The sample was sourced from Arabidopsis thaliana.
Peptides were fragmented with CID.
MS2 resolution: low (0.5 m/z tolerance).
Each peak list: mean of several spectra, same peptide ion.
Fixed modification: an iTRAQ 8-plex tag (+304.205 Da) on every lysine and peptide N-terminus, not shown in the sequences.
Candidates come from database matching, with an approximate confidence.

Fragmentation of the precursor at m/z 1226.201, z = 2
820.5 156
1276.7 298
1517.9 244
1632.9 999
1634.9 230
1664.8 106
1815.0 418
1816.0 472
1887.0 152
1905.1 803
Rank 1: NAPSIIFIDEIDSIAPK
Match confidence: low, 60%
Next best: other - low, 40%
Peak identities:
1632.9: b12
1816.0: b14-H2O isotope
1815.0: b14-H2O
1517.9: b11
1887.0: b15-NH3
1664.8: y12